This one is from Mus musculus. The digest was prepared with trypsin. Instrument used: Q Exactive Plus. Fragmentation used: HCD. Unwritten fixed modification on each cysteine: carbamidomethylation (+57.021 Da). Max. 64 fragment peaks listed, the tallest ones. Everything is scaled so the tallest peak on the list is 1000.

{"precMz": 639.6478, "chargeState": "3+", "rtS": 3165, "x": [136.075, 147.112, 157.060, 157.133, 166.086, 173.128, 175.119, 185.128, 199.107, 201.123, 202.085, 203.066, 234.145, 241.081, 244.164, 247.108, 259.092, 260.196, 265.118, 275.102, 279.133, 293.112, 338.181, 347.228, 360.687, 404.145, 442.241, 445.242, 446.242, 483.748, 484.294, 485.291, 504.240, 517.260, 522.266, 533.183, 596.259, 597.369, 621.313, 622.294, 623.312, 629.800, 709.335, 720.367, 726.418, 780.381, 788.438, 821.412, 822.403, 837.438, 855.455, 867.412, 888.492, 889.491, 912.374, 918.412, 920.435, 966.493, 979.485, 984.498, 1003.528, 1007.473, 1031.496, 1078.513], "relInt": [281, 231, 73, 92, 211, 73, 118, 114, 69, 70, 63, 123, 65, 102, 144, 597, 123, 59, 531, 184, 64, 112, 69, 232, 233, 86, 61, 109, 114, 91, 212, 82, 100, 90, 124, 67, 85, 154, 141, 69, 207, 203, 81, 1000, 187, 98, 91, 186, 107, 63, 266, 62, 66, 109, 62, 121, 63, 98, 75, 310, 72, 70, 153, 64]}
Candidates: {"LAVCHQASASATPTSRPY": "secure"}
Modifications: only the fixed ones; Formula: C81H129N25O27S; Matched intensity: 31%; Cleavages seen: 9 of 17; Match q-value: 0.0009; Organism: Mus musculus; Measured neutral mass: 1915.922 Da; Order taken from the database: L1-A2, V3-A7, S10-A11, S15-R16, P17-Y18
Interpreted peaks: 136.075: immonium Y, 157.133: a2, 185.128: b2, 279.133: y2, 360.687: y6²⁺, 442.241: int PTSR, 504.240: b10-H2O²⁺, 522.266: y4, 623.312: y5, 720.367: y6, 780.381: b7, 821.412: y7, 867.412: b8, 920.435: b9-H2O, 979.485: y9, 1007.473: b10-H2O, 1078.513: b11-H2O